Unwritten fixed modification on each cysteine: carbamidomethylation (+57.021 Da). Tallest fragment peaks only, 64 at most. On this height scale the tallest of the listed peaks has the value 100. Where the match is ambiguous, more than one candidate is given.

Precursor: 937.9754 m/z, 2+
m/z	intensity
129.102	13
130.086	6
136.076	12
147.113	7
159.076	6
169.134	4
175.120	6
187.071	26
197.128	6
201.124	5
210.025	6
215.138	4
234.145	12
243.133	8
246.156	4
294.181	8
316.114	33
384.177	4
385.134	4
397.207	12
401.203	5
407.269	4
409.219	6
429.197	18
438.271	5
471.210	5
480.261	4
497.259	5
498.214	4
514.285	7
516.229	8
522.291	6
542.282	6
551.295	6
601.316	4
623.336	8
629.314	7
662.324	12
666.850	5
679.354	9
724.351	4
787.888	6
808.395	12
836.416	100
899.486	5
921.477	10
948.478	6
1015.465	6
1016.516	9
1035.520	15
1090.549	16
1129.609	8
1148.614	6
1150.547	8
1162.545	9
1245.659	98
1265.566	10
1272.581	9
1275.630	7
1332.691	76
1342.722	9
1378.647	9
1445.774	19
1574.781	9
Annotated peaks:
| m/z | ion |
|---|---|
| 175.120 | y(1) +R |
| 246.156 | y(2) +A |
| 409.219 | y(3) +Y |
| 480.261 | y(4) +A |
| 551.295 | y(5) +A |
| 679.354 | y(6) +Q |
| 808.395 | y(7) +E |
| 921.477 | y(8) +L |
| 1035.520 | y(9) +N |
| 1148.614 | y(10) +L |
| 1245.659 | y(11) +P |
| 623.336 | y(11) 2+ |
| 1332.691 | y(12) +S |
| 666.850 | y(12) 2+ |
| 1445.774 | y(13) +L |
| 187.071 | b(2) +GE |
| 316.114 | b(3) +E |
| 429.197 | b(4) +L |
| 542.282 | b(5) +L |
| 629.314 | b(6) +S |
| 662.324 | y(6)-NH3 |
| 159.076 | a(2) |
| 401.203 | a(4) |
| 514.285 | a(5) |
| 601.316 | a(6) |
| 201.124 | int(LS) |
| 215.138 | int(EL-CO) |
| 243.133 | int(EL) |
| 438.271 | int(PLNL) |
| 136.076 | imm(Y) |
Leading candidate: GEELLSPLNLEQAAYAR picked at isotope +1 (0.90)
Modifications: none; Calculated monoisotopic mass: 1872.9581 Da; Intensity explained: 56%; Bond coverage: 15 of 16; Organism: Homo sapiens; Observed mass: 1873.936 Da (M+1 peak); Order not fixed by the main ion series: G1-E2

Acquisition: Sample organism: Homo sapiens. Sample details: material: lung tissue; clinical group: adjacent non-malignant lung tissue; method: nanoLC-MS/MS, Q Exactive Plus, data-dependent, label-free. Proteins were digested with trypsin. Method used for fragmentation: HCD.